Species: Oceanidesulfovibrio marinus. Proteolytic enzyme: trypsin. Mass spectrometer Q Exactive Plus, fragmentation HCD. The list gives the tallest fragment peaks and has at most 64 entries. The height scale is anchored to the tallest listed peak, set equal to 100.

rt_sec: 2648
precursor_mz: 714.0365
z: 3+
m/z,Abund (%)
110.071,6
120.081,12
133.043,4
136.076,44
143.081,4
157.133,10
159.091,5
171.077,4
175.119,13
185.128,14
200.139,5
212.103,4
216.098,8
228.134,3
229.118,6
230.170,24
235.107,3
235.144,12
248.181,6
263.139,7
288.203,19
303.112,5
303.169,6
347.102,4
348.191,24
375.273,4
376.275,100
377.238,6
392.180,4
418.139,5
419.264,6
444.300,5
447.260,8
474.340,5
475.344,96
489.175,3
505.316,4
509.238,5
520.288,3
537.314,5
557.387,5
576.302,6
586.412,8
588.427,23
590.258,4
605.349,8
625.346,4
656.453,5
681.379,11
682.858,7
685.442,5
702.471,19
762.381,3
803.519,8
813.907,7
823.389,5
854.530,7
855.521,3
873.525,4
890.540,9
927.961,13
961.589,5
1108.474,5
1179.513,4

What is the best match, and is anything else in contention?
LAYVEWDC(cam)AAASTNLVK(tmt) (0.99)

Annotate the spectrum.
376.28 = y(1); 475.34 = y(2); 588.43 = y(3); 702.47 = y(4); 803.52 = y(5); 961.59 = y(7); 185.13 = b(2); 348.19 = b(3); 447.26 = b(4); 576.30 = b(5); 762.38 = b(6); 1108.47 = b(9); 1179.51 = b(10); 685.44 = y(4)-NH3; 873.53 = y(6)-NH3; 157.13 = a(2); 419.26 = a(4); 143.08 = int. AA; 200.14 = int. NL-CO; 216.10 = int. TN; 228.13 = int. NL; 229.12 = int. VE; 235.11 = int. AY; 235.14 = int. YV-CO; 263.14 = int. YV; 303.11 = int. C(cam)AA; 347.10 = int. DC(cam)A; 392.18 = int. YVE; 418.14 = int. DC(cam)AA; 133.04 = C(cam) immonium; 136.08 = Y immonium; 159.09 = W immonium; 230.17 = whole tag

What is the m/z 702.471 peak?
What appears at m/z 702.471 is y(4), namely the last 4 residues (NLVK), charge 1+.